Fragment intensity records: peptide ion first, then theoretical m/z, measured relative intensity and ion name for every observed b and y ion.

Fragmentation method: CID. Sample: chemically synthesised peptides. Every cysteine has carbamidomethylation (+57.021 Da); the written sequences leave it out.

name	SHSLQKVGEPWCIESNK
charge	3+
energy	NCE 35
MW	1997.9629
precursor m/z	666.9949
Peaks
213.11,1 = b4²⁺
225.10,19 = b2
239.12,1 = y4²⁺
261.16,1 = y2
277.14,1 = b5²⁺
312.13,4 = b3
341.19,1 = b6²⁺
348.19,6 = y3
375.68,1 = y6²⁺
390.72,1 = b7²⁺
419.23,1 = b8²⁺
425.21,2 = b4
477.23,4 = y4
483.75,8 = b9²⁺
517.24,39 = y8²⁺
532.28,4 = b10²⁺
553.27,8 = b5
581.76,1 = y9²⁺
590.31,5 = y5
610.27,2 = y10²⁺
625.32,4 = b11²⁺
659.81,2 = y11²⁺
681.37,3 = b6
723.86,6 = y12²⁺
750.35,8 = y6
761.88,4 = b13²⁺
780.44,5 = b7
787.89,2 = y13²⁺
826.40,7 = b14²⁺
837.46,2 = b8
844.43,45 = y14²⁺
869.91,2 = b15²⁺
887.94,100 = y15²⁺
936.42,6 = y7
966.50,15 = b9
1033.48,24 = y8
1063.55,1 = b10
1162.52,2 = y9
1219.54,6 = y10
1249.63,1 = b11
1318.61,2 = y11
1446.70,1 = y12
1522.75,1 = b13
//

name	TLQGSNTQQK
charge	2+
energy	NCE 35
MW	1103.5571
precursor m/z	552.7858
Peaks
215.14,100 = b2
275.17,1 = y2
309.66,1 = y5²⁺
343.20,3 = b3
353.18,1 = y6²⁺
400.22,9 = b4
403.23,1 = y3
487.25,61 = b5
502.26,12 = y9²⁺
601.29,5 = b6
618.32,50 = y5
705.35,9 = y6
762.37,5 = y7
830.40,2 = b8
890.43,50 = y8
958.46,42 = b9
//

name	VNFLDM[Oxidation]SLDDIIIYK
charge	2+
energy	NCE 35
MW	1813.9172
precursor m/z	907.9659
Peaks
310.18,35 = y2
361.19,22 = b3
423.26,50 = y3
440.24,1 = y7²⁺
474.27,7 = b4
536.34,33 = y4
540.30,1 = y9²⁺
589.30,14 = b5
613.82,1 = y10²⁺
649.43,12 = y5
671.33,3 = y11²⁺
727.88,5 = y12²⁺
736.33,12 = b6
764.46,19 = y6
801.41,100 = y13²⁺
823.37,5 = b7
858.43,13 = y14²⁺
879.48,45 = y7
936.45,6 = b8
992.57,24 = y8
1051.48,9 = b9
1079.60,59 = y9
1166.50,9 = b10
1226.63,47 = y10
1279.59,23 = b11
1341.66,83 = y11
1392.67,39 = b12
1454.74,30 = y12
1505.76,31 = b13
1601.81,9 = y13
1668.82,8 = b14
1715.86,1 = y14
//

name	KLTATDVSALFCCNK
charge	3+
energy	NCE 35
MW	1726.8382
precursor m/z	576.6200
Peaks
211.10,1 = y3²⁺
242.19,2 = b2
258.16,1 = b5²⁺
261.16,5 = y2
291.11,4 = y4²⁺
343.23,2 = b3
364.65,29 = y5²⁺
408.73,5 = b8²⁺
414.27,3 = b4
421.19,45 = y3
421.19,45 = y6²⁺
444.25,14 = b9²⁺
456.71,8 = y7²⁺
500.79,72 = b10²⁺
515.32,5 = b5
549.76,9 = y9²⁺
581.22,10 = y4
607.27,2 = y10²⁺
630.35,8 = b6
654.34,22 = b12²⁺
657.79,3 = y11²⁺
693.31,8 = y12²⁺
728.29,100 = y5
729.41,50 = b7
734.35,9 = b13²⁺
743.84,3 = y13²⁺
791.37,30 = b14²⁺
800.38,7 = y14²⁺
816.45,10 = b8
841.37,21 = y6
887.48,55 = b9
912.41,5 = y7
999.44,3 = y8
1000.57,25 = b10
1098.51,1 = y9
1147.64,2 = b11
1307.67,1 = b12
1467.70,1 = b13
//